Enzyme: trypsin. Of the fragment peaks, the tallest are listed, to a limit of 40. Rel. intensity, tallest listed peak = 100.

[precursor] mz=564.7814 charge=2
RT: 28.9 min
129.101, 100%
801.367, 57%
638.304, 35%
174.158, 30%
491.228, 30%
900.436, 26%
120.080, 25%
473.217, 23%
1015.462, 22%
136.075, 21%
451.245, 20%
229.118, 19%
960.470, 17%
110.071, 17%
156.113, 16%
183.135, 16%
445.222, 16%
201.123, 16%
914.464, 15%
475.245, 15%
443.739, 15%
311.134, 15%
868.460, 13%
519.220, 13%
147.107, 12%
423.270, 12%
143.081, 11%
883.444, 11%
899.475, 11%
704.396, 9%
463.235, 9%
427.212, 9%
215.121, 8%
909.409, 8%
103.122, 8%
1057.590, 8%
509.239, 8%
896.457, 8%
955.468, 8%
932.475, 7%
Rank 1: LDVYYHYR
Reliability: probable, 90%
Chemical formula: C54H73N13O14
Monoisotopic mass: 1127.5400 Da
Precursor mass error: +7.3 ppm
Share of listed intensity explained: 31%
Bond coverage: 5 of 7
Peaks accounted for:
129.101, 100% "unassigned"
801.367, 57% "y_5"
638.304, 35% "y_4"
174.158, 30% "unassigned"
491.228, 30% "unassigned"
900.436, 26% "y_6"
120.080, 25% "unassigned"
473.217, 23% "unassigned"
1015.462, 22% "y_7"
136.075, 21% "immonium Y"
451.245, 20% "unassigned"
229.118, 19% "b_2"
960.470, 17% "unassigned"
110.071, 17% "immonium H"
156.113, 16% "unassigned"
183.135, 16% "unassigned"
445.222, 16% "unassigned"
201.123, 16% "a_2"
914.464, 15% "unassigned"
475.245, 15% "y_3"
443.739, 15% "unassigned"
311.134, 15% "unassigned"
868.460, 13% "unassigned"
519.220, 13% "unassigned"
147.107, 12% "unassigned"
423.270, 12% "unassigned"
143.081, 11% "unassigned"
883.444, 11% "unassigned"
899.475, 11% "unassigned"
704.396, 9% "unassigned"
463.235, 9% "unassigned"
427.212, 9% "unassigned"
215.121, 8% "unassigned"
909.409, 8% "unassigned"
103.122, 8% "unassigned"
1057.590, 8% "unassigned"
509.239, 8% "unassigned"
896.457, 8% "unassigned"
955.468, 8% "unassigned"
932.475, 7% "unassigned"